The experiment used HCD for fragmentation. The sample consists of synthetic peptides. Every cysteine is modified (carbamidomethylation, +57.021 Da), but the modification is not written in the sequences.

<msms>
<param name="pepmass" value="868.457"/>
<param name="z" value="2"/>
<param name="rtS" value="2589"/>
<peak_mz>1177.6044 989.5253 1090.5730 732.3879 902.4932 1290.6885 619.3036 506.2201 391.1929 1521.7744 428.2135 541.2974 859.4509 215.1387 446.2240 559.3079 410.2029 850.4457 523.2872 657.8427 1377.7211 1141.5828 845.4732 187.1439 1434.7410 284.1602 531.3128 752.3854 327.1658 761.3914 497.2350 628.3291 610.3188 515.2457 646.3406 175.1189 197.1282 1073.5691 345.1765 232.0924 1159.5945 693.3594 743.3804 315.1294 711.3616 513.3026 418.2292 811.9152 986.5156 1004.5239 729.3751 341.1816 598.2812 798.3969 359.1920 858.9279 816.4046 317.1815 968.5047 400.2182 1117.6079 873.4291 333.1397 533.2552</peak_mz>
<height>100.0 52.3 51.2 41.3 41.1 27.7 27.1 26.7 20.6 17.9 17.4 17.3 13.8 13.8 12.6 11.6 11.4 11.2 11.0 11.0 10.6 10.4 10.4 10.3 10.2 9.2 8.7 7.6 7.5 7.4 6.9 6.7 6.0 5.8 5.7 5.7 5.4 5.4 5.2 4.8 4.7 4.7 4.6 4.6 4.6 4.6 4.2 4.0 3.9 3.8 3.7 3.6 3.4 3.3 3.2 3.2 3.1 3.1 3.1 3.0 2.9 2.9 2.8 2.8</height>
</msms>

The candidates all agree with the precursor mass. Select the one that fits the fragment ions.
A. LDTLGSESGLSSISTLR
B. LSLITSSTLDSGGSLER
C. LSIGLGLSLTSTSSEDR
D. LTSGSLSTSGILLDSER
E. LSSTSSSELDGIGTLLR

Pick D, LTSGSLSTSGILLDSER. Matched b and y fragment ions: 2 for A, 2 for B, 3 for C, 23 for D and 2 for E.

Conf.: 0.99
Fragment assignments: 1177.6044 y11 | 989.5253 y9 | 1090.5730 y10 | 732.3879 y6 | 902.4932 y8 | 1290.6885 y12 | 619.3036 y5 | 506.2201 y4 | 391.1929 y3 | 1521.7744 y15 | 428.2135 b5-18 | 541.2974 b6-18 | 859.4509 p-18(2+) | 215.1387 b2 | 446.2240 b5 | 559.3079 b6 | 1377.7211 y13 | 845.4732 y7 | 187.1439 a2 | 1434.7410 y14 | 284.1602 b3-18 | 531.3128 a6 | 752.3854 y15-18(2+) | 761.3914 y15(2+) | 628.3291 b7-18 | 646.3406 b7 | 175.1189 y1 | 197.1282 b2-18 | 345.1765 SGSL internal | 232.0924 SGS internal | 1159.5945 y11-18 | 418.2292 a5 | 811.9152 y16(2+) | 986.5156 b11-18 | 1004.5239 b11 | 729.3751 b8-18 | 341.1816 b4-18 | 359.1920 b4 | 816.4046 b9-18 | 1117.6079 b12 | 873.4291 b10-18 | 333.1397 TSGS internal